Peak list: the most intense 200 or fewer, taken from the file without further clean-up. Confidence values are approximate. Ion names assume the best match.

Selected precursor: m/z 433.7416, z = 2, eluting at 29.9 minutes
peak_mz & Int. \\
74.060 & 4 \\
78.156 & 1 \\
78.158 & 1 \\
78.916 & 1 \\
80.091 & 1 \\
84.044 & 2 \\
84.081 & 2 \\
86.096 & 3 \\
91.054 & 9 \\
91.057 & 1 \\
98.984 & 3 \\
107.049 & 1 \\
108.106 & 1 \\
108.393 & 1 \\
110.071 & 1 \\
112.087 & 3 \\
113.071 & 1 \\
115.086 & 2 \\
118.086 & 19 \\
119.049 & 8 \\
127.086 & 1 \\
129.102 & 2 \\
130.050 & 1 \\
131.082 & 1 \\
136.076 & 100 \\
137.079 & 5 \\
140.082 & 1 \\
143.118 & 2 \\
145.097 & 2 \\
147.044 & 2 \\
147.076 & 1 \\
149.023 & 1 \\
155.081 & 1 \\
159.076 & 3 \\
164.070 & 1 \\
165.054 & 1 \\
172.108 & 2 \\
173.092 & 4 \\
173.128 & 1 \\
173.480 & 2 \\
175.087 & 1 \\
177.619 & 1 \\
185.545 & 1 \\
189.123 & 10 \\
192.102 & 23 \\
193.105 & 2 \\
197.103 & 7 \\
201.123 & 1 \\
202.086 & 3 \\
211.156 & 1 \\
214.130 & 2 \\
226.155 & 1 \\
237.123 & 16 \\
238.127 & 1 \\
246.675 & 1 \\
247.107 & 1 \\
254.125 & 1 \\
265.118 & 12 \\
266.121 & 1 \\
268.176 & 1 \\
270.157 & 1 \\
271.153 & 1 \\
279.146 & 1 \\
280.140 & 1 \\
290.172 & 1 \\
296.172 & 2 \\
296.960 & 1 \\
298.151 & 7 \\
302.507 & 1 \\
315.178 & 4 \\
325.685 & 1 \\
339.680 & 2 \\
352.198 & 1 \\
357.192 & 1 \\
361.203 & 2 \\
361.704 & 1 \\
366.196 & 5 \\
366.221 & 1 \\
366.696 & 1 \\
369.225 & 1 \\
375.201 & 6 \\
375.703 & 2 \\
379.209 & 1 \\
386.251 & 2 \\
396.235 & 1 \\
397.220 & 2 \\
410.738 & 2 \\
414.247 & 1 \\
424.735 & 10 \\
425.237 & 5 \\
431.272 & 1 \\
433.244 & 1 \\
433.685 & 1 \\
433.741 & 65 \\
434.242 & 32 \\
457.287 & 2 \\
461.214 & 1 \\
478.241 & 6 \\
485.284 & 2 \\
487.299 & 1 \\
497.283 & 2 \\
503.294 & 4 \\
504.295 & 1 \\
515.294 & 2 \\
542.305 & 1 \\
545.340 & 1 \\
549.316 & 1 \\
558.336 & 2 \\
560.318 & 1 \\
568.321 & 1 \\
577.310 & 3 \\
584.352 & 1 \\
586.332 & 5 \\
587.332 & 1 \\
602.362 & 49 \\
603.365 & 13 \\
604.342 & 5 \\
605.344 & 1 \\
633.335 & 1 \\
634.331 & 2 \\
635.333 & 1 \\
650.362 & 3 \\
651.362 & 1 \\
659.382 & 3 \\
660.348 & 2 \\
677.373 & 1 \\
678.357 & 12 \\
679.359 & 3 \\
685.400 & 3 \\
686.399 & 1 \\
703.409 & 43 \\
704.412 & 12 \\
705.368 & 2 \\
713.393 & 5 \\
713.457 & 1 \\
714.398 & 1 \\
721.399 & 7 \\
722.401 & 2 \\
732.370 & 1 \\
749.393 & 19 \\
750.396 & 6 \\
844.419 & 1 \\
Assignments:
| m/z | ion |
|---|---|
| 118.09 | y1 |
| 189.12 | y2 |
| 290.17 | y3 |
| 545.34 | y5 |
| 602.36 | y6 |
| 703.41 | y7 |
| 265.12 | b2 |
| 478.24 | b4 |
| 577.31 | b5 |
| 678.36 | b6 |
| 339.68 | b6^2 |
| 749.39 | b7 |
| 375.20 | b7^2 |
| 584.35 | y6-18 |
| 685.40 | y7-18 |
| 247.11 | b2-18 |
| 461.21 | b4-17 |
| 660.35 | b6-18 |
| 732.37 | b7-17 |
| 366.20 | b7-18^2 |
| 237.12 | a2 |
| 549.32 | a5 |
| 650.36 | a6 |
| 721.40 | a7 |
| 424.74 | p-18^2 |
| 433.74 | p^2 |
| 131.08 | int. TG-28 |
| 145.10 | int. TA-28 |
| 155.08 | int. TA-18 |
| 159.08 | int. TG |
| 173.09 | int. TA |
| 173.13 | int. VT-28 |
| 201.12 | int. VT |
| 214.13 | int. GR |
| 315.18 | int. TGR |
| 414.25 | int. TGRV |
| 74.06 | imm. T |
| 112.09 | imm. R-17 |
| 136.08 | imm. Y |
| 137.08 | imm. Y isotope |
| 238.13 | a2 isotope |
| 266.12 | b2 isotope |
| 366.70 | b7-18^2 isotope |
| 375.70 | b7^2 isotope |
| 425.24 | p-18^2 isotope |
| 434.24 | p^2 isotope |
| 603.37 | y6 isotope |
| 651.36 | a6 isotope |
| 679.36 | b6 isotope |
| 686.40 | y7-18 isotope |
| 704.41 | y7 isotope |
| 722.40 | a7 isotope |
| 750.40 | b7 isotope |
Peptide call: YTGRVTAV
Assignment confidence: 0.99
Modifications: none | Chemical formula: C38H63N11O12 | Theoretical neutral mass: 865.4658 Da | Precursor error: +3.3 ppm | Explained intensity: 74% | Protein match: ATPase MORC2 (MORC2, Q9Y6X9) | Position in protein: 808-815 | Organism: Homo sapiens | Measured neutral mass: 865.469 Da | Order not fixed by the main ion series: none

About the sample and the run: In terms of species, the sample is from Homo sapiens. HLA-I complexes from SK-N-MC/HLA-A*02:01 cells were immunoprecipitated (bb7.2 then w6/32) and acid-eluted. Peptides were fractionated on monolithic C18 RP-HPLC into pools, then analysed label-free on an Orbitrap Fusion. Undigested sample; no protease applied. MS/MS on Orbitrap Fusion, fragmentation by HCD.